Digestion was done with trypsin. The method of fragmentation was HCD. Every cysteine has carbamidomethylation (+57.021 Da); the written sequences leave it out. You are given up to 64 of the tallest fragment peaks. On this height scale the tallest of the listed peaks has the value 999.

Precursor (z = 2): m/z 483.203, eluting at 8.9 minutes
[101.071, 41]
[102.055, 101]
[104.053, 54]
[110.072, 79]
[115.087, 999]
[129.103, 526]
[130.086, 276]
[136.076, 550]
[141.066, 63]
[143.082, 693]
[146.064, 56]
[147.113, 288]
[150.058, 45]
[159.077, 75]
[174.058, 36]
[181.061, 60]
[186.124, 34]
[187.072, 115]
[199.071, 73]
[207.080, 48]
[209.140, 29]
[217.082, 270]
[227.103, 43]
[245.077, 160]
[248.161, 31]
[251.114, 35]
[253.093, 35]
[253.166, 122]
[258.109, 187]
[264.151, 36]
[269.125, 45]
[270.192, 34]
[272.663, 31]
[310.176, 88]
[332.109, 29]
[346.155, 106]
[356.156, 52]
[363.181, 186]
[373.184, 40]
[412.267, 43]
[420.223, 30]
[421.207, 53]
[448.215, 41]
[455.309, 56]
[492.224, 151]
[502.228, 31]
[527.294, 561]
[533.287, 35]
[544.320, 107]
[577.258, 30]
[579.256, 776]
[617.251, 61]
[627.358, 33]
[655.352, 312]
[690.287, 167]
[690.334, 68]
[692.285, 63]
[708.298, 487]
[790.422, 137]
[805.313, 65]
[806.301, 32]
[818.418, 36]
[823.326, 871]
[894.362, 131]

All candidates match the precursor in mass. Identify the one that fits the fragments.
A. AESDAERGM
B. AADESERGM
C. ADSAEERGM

(B)
A count of matched b and y ions gives 5 for A, 10 for B and 6 for C.

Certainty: very strong, 99%
Peak assignments:
imm E	102.06
imm M	104.05
a2	115.09
b2	143.08
y1	150.06
int(AD-CO)	159.08
int(AD)	187.07
int(ES-H2O)	199.07
y2	207.08
int(ES)	217.08
int(DE)	245.08
b3	258.11
int(DES)	332.11
y3-NH3	346.16
y3	363.18
int(SER)	373.18
y4	492.22
int(ESER)	502.23
y5	579.26
y6-H2O	690.29
y6	708.30
y7-H2O	805.31
y7-NH3	806.30
y7	823.33
y8	894.36